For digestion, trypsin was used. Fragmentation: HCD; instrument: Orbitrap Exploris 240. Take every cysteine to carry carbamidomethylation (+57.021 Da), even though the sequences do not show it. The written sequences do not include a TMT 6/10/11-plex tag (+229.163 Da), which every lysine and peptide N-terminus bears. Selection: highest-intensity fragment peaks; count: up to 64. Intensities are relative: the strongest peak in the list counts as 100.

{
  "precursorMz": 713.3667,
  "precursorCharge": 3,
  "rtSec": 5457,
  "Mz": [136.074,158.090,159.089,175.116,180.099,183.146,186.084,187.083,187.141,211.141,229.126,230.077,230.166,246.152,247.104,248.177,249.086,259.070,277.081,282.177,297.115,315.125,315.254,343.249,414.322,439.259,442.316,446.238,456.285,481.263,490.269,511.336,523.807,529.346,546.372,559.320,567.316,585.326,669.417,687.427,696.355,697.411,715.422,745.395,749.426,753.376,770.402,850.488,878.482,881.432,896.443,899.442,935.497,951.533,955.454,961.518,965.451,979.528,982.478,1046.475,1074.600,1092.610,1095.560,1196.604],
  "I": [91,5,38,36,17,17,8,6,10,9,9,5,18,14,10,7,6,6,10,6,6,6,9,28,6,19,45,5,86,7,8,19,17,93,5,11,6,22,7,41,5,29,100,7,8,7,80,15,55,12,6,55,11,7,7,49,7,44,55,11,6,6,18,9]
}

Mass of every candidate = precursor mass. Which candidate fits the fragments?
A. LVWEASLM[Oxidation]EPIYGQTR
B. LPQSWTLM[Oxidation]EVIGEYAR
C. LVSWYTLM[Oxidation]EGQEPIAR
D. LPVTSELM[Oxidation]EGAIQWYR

C
How many b and y ions does each candidate match? 3 for A, 4 for B, 14 for C and 2 for D.

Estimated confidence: 99%
Explained peaks:
mz,ion
136.074,immonium Y
158.090,y1-NH3+
159.089,immonium W
175.116,y1+
183.146,int(PI-CO)
186.084,int(GQ)
211.141,int(PI)
229.126,y2-NH3+
230.166,whole tag
246.152,y2+
249.086,int(M[Oxidation]E-CO)
259.070,int(M[Oxidation]E-H2O)
277.081,int(M[Oxidation]E)
282.177,int(PIA)
297.115,int(EGQ-H2O)
315.125,int(EGQ)
315.254,a1+
343.249,b1+
414.322,a2+
439.259,y4-NH3+
442.316,b2+
456.285,y4+
511.336,b3-H2O+
529.346,b3+
567.316,y5-H2O+
585.326,y5+
687.427,a4+
696.355,y6-NH3+
697.411,b4-H2O+
715.422,b4+
753.376,y7-NH3+
770.402,y7+
850.488,a5+
878.482,b5+
881.432,y8-H2O+
899.442,y8+
951.533,a6+
961.518,b6-H2O+
979.528,b6+
982.478,y9-CH4SO+
1046.475,y9+
1074.600,b7-H2O+
1092.610,b7+
1095.560,y10-CH4SO+
1196.604,y11-CH4SO+